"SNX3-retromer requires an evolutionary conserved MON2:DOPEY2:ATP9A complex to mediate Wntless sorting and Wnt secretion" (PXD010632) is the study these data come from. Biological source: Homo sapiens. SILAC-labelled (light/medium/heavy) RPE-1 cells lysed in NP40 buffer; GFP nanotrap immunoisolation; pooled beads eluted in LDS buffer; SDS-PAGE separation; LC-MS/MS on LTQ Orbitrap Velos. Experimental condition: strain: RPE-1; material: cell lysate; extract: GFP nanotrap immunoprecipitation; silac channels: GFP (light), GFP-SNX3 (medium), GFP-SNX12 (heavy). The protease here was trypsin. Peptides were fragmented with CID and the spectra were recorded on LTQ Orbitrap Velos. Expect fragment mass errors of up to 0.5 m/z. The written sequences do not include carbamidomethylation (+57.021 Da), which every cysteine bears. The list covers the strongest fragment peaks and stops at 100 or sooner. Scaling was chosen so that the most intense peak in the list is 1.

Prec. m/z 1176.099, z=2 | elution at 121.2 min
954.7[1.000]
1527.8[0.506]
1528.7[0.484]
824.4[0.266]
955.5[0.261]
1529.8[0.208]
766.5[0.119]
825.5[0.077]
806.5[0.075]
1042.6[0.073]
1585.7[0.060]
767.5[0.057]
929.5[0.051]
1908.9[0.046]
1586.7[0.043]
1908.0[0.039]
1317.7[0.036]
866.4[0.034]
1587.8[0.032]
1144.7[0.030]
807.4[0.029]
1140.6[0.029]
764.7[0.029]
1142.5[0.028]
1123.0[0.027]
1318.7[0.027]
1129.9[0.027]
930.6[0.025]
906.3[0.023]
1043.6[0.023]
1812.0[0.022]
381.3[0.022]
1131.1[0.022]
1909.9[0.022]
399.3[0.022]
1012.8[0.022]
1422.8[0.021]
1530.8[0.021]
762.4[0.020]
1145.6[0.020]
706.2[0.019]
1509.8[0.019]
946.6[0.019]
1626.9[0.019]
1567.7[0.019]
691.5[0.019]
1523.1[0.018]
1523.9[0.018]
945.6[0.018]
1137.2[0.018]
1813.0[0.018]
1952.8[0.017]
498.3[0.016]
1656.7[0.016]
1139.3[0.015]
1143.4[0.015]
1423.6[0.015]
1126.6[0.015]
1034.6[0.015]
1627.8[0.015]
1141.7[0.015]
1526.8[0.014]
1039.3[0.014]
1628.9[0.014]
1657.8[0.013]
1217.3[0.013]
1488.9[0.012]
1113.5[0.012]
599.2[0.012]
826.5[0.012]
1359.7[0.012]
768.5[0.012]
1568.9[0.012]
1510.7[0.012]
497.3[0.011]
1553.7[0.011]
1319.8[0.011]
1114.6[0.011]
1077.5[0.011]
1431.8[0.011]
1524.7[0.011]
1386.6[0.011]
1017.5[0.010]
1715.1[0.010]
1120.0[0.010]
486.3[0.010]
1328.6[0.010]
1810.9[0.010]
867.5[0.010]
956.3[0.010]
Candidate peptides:
1. VQTDPPSVPICDLYPNGVFPK(+8.01) (99%)
PTMs: a heavy SILAC label on K21
Molecular formula: C101[13C]6H163N23[15N]2O32S
Calculated monoisotopic mass: 2350.1759 Da
Share of listed intensity explained: 67%
Protein match: Methionine aminopeptidase 2 (METAP2, P50579)
Protein positions: 111-131
Protein's organism: Homo sapiens
Observed mass: 2350.183 Da
Peak labels:
ion	m/z
y17^2+	954.7
y13	1527.8
y13 M+1	1528.7
b8	824.4
y7	766.5
b8 M+1	825.5
b8-H2O	806.5
y9	1042.6
b14	1585.7
y7 M+1	767.5
y8	929.5
y17 M+1	1908.9
b14 M+1	1586.7
y17	1908.0
y11	1317.7
y10-NH3	1140.6
y13^2+	764.7
y11 M+1	1318.7
y8 M+1	930.6
y9 M+1	1043.6
y3-H2O	381.3
y3	399.3
b13	1422.8
y10-NH3 M+1	1141.7